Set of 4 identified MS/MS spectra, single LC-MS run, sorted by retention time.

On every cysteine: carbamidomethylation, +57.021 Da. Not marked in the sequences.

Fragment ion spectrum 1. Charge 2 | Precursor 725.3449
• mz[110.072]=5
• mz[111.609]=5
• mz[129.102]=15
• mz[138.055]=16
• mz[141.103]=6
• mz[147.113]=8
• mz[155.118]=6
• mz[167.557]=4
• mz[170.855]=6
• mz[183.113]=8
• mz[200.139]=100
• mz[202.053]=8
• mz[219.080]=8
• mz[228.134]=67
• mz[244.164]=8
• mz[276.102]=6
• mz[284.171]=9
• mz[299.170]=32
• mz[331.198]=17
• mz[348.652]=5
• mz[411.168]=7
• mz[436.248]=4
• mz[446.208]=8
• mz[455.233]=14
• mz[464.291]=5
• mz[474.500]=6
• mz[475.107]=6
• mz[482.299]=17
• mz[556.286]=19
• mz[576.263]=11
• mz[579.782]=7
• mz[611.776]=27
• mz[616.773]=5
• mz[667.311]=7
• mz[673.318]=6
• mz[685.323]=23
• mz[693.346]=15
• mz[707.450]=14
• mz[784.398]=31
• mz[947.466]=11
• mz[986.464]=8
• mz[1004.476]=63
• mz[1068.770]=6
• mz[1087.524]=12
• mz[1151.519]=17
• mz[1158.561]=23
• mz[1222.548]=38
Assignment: NIAM(ox)GYVETGNHK, 0.99
Molecular formula: C61H96N18O21S
Calculated mass: 1448.6718 Da
Intensity explained: 73%
Bond coverage: 10 of 12
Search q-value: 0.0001
Interpreted peaks:
• mz[110.072]=5 imm H
• mz[111.609]=5 ?
• mz[129.102]=15 y1-H2O
• mz[138.055]=16 ?
• mz[141.103]=6 ?
• mz[147.113]=8 y1
• mz[155.118]=6 ?
• mz[167.557]=4 ?
• mz[170.855]=6 ?
• mz[183.113]=8 ?
• mz[200.139]=100 a2
• mz[202.053]=8 ?
• mz[219.080]=8 int. AM(ox)
• mz[228.134]=67 b2
• mz[244.164]=8 ?
• mz[276.102]=6 int. AM(ox)G
• mz[284.171]=9 y2
• mz[299.170]=32 b3
• mz[331.198]=17 ?
• mz[348.652]=5 ?
• mz[411.168]=7 ?
• mz[436.248]=4 ?
• mz[446.208]=8 b4
• mz[455.233]=14 y4
• mz[464.291]=5 ?
• mz[474.500]=6 ?
• mz[475.107]=6 ?
• mz[482.299]=17 ?
• mz[556.286]=19 y5
• mz[576.263]=11 y10++
• mz[579.782]=7 y11-CH4SO++
• mz[611.776]=27 y11++
• mz[616.773]=5 ?
• mz[667.311]=7 y6-H2O
• mz[673.318]=6 ?
• mz[685.323]=23 y6
• mz[693.346]=15 p-CH4SO++
• mz[707.450]=14 ?
• mz[784.398]=31 y7
• mz[947.466]=11 y8
• mz[986.464]=8 y9-H2O
• mz[1004.476]=63 y9
• mz[1068.770]=6 ?
• mz[1087.524]=12 ?
• mz[1151.519]=17 y10
• mz[1158.561]=23 ?
• mz[1222.548]=38 y11

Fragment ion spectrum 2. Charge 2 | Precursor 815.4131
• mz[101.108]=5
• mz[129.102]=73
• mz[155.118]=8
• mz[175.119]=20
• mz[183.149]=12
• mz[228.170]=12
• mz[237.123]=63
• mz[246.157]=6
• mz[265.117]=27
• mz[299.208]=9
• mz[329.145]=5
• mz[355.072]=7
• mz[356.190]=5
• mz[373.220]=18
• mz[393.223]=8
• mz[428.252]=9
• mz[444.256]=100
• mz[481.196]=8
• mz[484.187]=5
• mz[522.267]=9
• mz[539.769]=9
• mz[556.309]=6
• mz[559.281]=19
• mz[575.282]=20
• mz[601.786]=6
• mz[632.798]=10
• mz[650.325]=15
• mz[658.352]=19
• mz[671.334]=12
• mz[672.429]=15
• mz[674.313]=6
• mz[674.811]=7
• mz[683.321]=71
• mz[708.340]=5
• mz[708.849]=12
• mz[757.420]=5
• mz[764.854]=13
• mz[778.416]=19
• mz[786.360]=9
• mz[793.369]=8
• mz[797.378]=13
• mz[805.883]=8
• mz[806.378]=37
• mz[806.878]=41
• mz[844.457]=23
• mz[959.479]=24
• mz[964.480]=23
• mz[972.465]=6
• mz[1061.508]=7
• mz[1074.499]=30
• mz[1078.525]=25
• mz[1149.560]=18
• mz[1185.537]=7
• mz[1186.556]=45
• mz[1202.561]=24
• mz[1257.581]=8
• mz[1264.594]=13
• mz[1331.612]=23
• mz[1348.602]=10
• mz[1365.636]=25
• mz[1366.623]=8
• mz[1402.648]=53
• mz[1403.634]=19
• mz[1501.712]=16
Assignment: KVAEQDDSVVDAPTR, 0.90
Molecular formula: C67H112N20O27
Calculated mass: 1628.8006 Da
Intensity explained: 43%
Bond coverage: 13 of 14
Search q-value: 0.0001
Interpreted peaks:
• mz[101.108]=5 a1
• mz[129.102]=73 ?
• mz[155.118]=8 ?
• mz[175.119]=20 y1
• mz[183.149]=12 ?
• mz[228.170]=12 b2
• mz[237.123]=63 ?
• mz[246.157]=6 ?
• mz[265.117]=27 ?
• mz[299.208]=9 b3
• mz[329.145]=5 int. AEQ
• mz[355.072]=7 ?
• mz[356.190]=5 y3-NH3
• mz[373.220]=18 y3
• mz[393.223]=8 ?
• mz[428.252]=9 b4
• mz[444.256]=100 y4
• mz[481.196]=8 ?
• mz[484.187]=5 ?
• mz[522.267]=9 ?
• mz[539.769]=9 ?
• mz[556.309]=6 b5
• mz[559.281]=19 y5
• mz[575.282]=20 ?
• mz[601.786]=6 y11++
• mz[632.798]=10 ?
• mz[650.325]=15 ?
• mz[658.352]=19 y6
• mz[671.334]=12 b6
• mz[672.429]=15 ?
• mz[674.313]=6 ?
• mz[674.811]=7 ?
• mz[683.321]=71 ?
• mz[708.340]=5 ?
• mz[708.849]=12 ?
• mz[757.420]=5 y7
• mz[764.854]=13 ?
• mz[778.416]=19 ?
• mz[786.360]=9 b7
• mz[793.369]=8 ?
• mz[797.378]=13 ?
• mz[805.883]=8 ?
• mz[806.378]=37 ?
• mz[806.878]=41 ?
• mz[844.457]=23 y8
• mz[959.479]=24 y9
• mz[964.480]=23 ?
• mz[972.465]=6 b9
• mz[1061.508]=7 ?
• mz[1074.499]=30 y10
• mz[1078.525]=25 ?
• mz[1149.560]=18 ?
• mz[1185.537]=7 y11-NH3
• mz[1186.556]=45 b11
• mz[1202.561]=24 y11
• mz[1257.581]=8 b12
• mz[1264.594]=13 ?
• mz[1331.612]=23 y12
• mz[1348.602]=10 ?
• mz[1365.636]=25 ?
• mz[1366.623]=8 ?
• mz[1402.648]=53 y13
• mz[1403.634]=19 ?
• mz[1501.712]=16 y14
Another precursor seems to contribute: TYTDANGEKQEFAR/2 at m/z 815.38, with 246.157 = y2 | 265.117 = b2 | 393.223 = y3 | 481.196 = b4 | 522.267 = y4 | 650.325 = y5 | 778.416 = y6 | 964.480 = y8 | 1078.525 = y9 | 1149.560 = y10 | 1264.594 = y11 | 1365.636 = y12

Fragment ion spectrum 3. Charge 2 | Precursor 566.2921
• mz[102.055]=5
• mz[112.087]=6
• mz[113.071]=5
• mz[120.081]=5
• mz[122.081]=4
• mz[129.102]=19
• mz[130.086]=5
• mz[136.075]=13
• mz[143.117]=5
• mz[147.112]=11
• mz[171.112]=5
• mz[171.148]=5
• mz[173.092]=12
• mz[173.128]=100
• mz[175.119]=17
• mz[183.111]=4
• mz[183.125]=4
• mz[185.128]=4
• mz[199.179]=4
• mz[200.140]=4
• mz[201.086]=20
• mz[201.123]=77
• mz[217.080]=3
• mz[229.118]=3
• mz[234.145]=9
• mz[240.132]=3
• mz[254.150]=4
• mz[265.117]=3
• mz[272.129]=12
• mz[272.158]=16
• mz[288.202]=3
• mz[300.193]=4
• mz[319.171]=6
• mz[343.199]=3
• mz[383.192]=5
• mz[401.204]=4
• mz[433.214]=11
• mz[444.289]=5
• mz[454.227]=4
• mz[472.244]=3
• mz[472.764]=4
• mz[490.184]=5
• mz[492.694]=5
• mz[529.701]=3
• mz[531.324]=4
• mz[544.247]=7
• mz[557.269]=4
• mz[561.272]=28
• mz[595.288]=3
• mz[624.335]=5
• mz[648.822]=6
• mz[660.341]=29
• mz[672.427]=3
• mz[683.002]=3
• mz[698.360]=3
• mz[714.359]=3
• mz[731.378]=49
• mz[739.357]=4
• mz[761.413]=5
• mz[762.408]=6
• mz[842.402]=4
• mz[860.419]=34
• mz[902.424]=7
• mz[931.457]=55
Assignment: SLAEAVQNGSR, 0.99
Molecular formula: C45H78N16O18
Calculated mass: 1130.5680 Da
Intensity explained: 72%
Bond coverage: 8 of 10
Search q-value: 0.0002
Interpreted peaks:
• mz[102.055]=5 imm E
• mz[112.087]=6 imm R-NH3
• mz[113.071]=5 ?
• mz[120.081]=5 ?
• mz[122.081]=4 ?
• mz[129.102]=19 ?
• mz[130.086]=5 ?
• mz[136.075]=13 ?
• mz[143.117]=5 int. AV-CO
• mz[147.112]=11 ?
• mz[171.112]=5 int. AV
• mz[171.148]=5 ?
• mz[173.092]=12 int. AE-CO
• mz[173.128]=100 a2
• mz[175.119]=17 y1
• mz[183.111]=4 b2-H2O
• mz[183.125]=4 ?
• mz[185.128]=4 int. LA
• mz[199.179]=4 ?
• mz[200.140]=4 ?
• mz[201.086]=20 int. AE
• mz[201.123]=77 b2
• mz[217.080]=3 ?
• mz[229.118]=3 ?
• mz[234.145]=9 ?
• mz[240.132]=3 ?
• mz[254.150]=4 b3-H2O
• mz[265.117]=3 ?
• mz[272.129]=12 ?
• mz[272.158]=16 b3
• mz[288.202]=3 ?
• mz[300.193]=4 ?
• mz[319.171]=6 y3
• mz[343.199]=3 ?
• mz[383.192]=5 b4-H2O
• mz[401.204]=4 b4
• mz[433.214]=11 y4
• mz[444.289]=5 ?
• mz[454.227]=4 b5-H2O
• mz[472.244]=3 b5
• mz[472.764]=4 ?
• mz[490.184]=5 ?
• mz[492.694]=5 ?
• mz[529.701]=3 ?
• mz[531.324]=4 ?
• mz[544.247]=7 y5-NH3
• mz[557.269]=4 ?
• mz[561.272]=28 y5
• mz[595.288]=3 ?
• mz[624.335]=5 ?
• mz[648.822]=6 ?
• mz[660.341]=29 y6
• mz[672.427]=3 ?
• mz[683.002]=3 ?
• mz[698.360]=3 ?
• mz[714.359]=3 ?
• mz[731.378]=49 y7
• mz[739.357]=4 ?
• mz[761.413]=5 ?
• mz[762.408]=6 ?
• mz[842.402]=4 y8-H2O
• mz[860.419]=34 y8
• mz[902.424]=7 ?
• mz[931.457]=55 y9

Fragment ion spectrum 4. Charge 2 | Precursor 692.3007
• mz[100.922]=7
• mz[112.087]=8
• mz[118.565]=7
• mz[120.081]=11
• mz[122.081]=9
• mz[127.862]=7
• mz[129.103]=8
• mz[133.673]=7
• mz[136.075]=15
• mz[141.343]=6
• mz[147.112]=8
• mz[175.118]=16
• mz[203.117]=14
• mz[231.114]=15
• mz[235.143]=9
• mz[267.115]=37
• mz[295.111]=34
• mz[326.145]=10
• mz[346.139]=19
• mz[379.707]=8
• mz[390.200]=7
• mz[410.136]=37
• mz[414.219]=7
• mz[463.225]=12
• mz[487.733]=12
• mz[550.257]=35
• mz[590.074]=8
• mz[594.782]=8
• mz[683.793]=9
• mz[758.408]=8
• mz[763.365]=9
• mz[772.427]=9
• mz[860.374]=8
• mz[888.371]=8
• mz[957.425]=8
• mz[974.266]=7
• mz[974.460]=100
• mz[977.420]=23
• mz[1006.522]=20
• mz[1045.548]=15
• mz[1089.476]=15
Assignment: M(ox)FDPNNVSSNSR, 0.99
Molecular formula: C55H86N18O22S
Calculated mass: 1382.5885 Da
Intensity explained: 64%
Bond coverage: 6 of 11
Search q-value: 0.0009
Interpreted peaks:
• mz[100.922]=7 ?
• mz[112.087]=8 imm R-NH3
• mz[118.565]=7 ?
• mz[120.081]=11 imm F
• mz[122.081]=9 ?
• mz[127.862]=7 ?
• mz[129.103]=8 ?
• mz[133.673]=7 ?
• mz[136.075]=15 ?
• mz[141.343]=6 ?
• mz[147.112]=8 ?
• mz[175.118]=16 y1
• mz[203.117]=14 ?
• mz[231.114]=15 b2-CH4SO
• mz[235.143]=9 ?
• mz[267.115]=37 a2
• mz[295.111]=34 b2
• mz[326.145]=10 int. PNN
• mz[346.139]=19 b3-CH4SO
• mz[379.707]=8 ?
• mz[390.200]=7 ?
• mz[410.136]=37 b3
• mz[414.219]=7 ?
• mz[463.225]=12 y4
• mz[487.733]=12 y9++
• mz[550.257]=35 y5
• mz[590.074]=8 ?
• mz[594.782]=8 ?
• mz[683.793]=9 p-NH3++
• mz[758.408]=8 ?
• mz[763.365]=9 y7
• mz[772.427]=9 ?
• mz[860.374]=8 y8-NH3
• mz[888.371]=8 ?
• mz[957.425]=8 y9-NH3
• mz[974.266]=7 ?
• mz[974.460]=100 y9
• mz[977.420]=23 ?
• mz[1006.522]=20 ?
• mz[1045.548]=15 ?
• mz[1089.476]=15 y10

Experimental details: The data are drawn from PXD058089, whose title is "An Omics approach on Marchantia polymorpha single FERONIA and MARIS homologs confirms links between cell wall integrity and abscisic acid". The analysed material came from Marchantia polymorpha. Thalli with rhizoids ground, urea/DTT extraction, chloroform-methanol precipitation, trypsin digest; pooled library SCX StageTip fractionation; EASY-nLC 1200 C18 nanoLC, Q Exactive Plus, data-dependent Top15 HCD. Sample conditions: run type: fraction series; material: thallus with rhizoids; pooled conditions: Tak-1, Tak-2, Mpfer-1, Mpmri-1; extract: strong cation exchange fractionation; fraction: SCX fraction 6. Proteins were proteolysed with trypsin. The spectra come from Q Exactive Plus, and fragmentation was by HCD.